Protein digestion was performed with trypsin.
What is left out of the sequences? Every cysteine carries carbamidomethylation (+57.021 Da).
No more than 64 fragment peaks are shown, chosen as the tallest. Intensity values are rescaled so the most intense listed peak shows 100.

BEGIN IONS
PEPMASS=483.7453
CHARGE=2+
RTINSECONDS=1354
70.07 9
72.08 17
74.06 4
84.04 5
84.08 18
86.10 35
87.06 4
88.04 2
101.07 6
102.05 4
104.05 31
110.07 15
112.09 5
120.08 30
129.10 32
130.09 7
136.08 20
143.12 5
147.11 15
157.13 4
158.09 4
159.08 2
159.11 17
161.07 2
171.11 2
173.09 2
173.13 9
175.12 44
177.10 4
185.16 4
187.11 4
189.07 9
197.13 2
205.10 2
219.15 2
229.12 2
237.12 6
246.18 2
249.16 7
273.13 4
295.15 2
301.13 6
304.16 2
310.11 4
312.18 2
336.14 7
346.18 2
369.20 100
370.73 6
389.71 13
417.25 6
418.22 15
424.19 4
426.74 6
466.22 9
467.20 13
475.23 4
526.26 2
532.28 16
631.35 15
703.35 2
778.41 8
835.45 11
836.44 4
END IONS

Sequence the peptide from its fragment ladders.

The 2+ precursor ion, m/z 483.7453, has neutral mass 965.476 Da.

Start at 19.018 (water plus a proton) and follow the y series from the C-terminus:
y1 175.12: +156.10 = R
y3 417.25: +242.13 = possibly E + L/I, or K + N (order not shown)
y4 532.28: +115.03 = D
y5 631.35: +99.07 = V
y6 778.41: +147.06 = F
y7 835.45: +57.04 = G
Whole peptide (MH+) minus the last y ion: 131.03 = M

b ladder, read from the N-terminal end, beginning with a proton (1.007):
b2 189.07: +188.06 = possibly G + M, or S + T (order not shown)
b3 336.14: +147.07 = F

Partial sequence: MGFVD[242.13 Da]R.

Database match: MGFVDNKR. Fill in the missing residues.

242.13 = NK (calculated 242.138)
The peptide's calculated mass is 965.475 Da.

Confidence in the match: firm
Marked peaks:
72.08  immonium V
84.08  immonium K-17
87.06  immonium N
88.04  immonium D
104.05  immonium M
112.09  immonium R-17
120.08  immonium F
158.09  y1-17
161.07  a2
175.12  y1
189.07  b2
304.16  int(GFV)
336.14  b3
389.71  y6^2+
417.25  y3
418.22  y7^2+
475.23  precursor-17^2+
532.28  y4
631.35  y5
778.41  y6
835.45  y7